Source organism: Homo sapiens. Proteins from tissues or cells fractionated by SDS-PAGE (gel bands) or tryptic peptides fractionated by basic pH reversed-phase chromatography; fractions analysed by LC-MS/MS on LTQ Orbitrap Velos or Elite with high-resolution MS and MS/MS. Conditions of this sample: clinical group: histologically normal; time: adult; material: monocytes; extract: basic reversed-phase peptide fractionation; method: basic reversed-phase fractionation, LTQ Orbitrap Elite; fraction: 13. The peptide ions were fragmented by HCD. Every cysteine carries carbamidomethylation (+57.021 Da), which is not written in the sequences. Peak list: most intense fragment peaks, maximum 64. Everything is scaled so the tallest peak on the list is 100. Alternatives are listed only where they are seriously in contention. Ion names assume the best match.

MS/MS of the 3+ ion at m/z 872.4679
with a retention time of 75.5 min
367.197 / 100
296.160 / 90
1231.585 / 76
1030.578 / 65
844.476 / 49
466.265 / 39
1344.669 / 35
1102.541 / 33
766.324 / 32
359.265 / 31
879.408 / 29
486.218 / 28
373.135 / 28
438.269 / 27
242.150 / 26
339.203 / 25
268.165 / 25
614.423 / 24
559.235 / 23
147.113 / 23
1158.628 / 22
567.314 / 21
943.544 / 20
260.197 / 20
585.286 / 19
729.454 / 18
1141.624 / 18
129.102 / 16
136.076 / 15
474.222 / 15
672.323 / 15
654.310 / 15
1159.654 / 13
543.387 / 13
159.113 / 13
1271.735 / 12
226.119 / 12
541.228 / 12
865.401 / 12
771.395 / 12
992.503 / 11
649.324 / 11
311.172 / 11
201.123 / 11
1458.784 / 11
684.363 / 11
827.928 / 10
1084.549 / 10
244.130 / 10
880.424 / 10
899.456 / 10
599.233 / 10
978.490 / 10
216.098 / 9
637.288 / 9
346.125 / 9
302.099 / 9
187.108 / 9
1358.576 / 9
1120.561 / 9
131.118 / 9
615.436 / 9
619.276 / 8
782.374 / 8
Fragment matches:
- 147.113: y1+
- 260.197: y2+
- 359.265: y3+
- 543.387: y5+
- 614.423: y6+
- 729.454: y7+
- 844.476: y8+
- 943.544: y9+
- 1030.578: y10+
- 1158.628: y11+
- 296.160: b3+
- 367.197: b4+
- 466.265: b5+
- 567.314: b6+
- 1102.541: b10+
- 1231.585: b11+
- 1344.669: b12+
- 129.102: y1-H2O+
- 1120.561: b21-NH3++
- 268.165: a3+
- 339.203: a4+
- 438.269: a5+
- 159.113: int. SV-CO
- 187.108: int. SV
- 201.123: int. VT
- 216.098: int. QS
- 242.150: int. LQ
- 244.130: int. DK
- 302.099: int. DDA
- 346.125: int. TED
- 373.135: int. DDAA
- 474.222: int. TEDK
- 136.076: Imm-Y
Ranking:
1. (pyro)-QLAAVTEDKYEILQSVDDAAIVIK - high, 99%
Modifications: cyclisation to pyroglutamate on the N-terminus
Formula: C117H191N27O40
Error: +2.9 ppm
Protein match: Interleukin enhancer-binding factor 3 (ILF3, Q12906)
Location: 135-158
Protein's organism: Homo sapiens